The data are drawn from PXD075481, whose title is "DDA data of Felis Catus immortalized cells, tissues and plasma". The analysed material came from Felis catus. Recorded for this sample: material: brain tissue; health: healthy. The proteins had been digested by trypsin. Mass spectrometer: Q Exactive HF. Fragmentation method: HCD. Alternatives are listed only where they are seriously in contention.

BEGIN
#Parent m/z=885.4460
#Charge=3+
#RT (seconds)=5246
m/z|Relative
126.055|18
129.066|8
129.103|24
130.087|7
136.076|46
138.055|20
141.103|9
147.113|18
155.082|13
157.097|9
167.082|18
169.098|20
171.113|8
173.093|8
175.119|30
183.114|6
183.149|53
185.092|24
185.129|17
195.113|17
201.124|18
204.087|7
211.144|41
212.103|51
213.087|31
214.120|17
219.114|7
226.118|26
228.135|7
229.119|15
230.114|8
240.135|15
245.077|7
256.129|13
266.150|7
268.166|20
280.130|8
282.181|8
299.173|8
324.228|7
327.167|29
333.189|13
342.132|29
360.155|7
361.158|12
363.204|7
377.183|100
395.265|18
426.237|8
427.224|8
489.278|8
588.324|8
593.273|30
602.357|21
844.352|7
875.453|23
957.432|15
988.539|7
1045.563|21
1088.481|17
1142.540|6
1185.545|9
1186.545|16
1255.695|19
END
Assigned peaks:
- a2, 157.10
- b2-H2O, 167.08
- y1, 175.12
- b2, 185.09
- a3, 214.12
- y5, 489.28
- y6, 602.36
- b11, 844.35
- y9, 875.45
- b12, 957.43
- y10, 988.54
- y11, 1045.56
- y13, 1255.70
Proposed peptide: SPGGSSGGEGALIAGGGSPLGLGTDIGGSIR (strong)
Modifications: none
Formula: C110H184N34O42
Monoisotopic mass: 2653.3307 Da
Precursor mass error: -5.5 ppm
From protein: fatty acid amide hydrolase (FAAH, A0ABI8A8D0)
Protein positions: 298-328
Organism: Felis catus
Measured neutral mass: 2653.316 Da
Order not shown by the fragments: S1-P2, G3-A11, I13-S18, P19-L20, G23-D25, G27-I30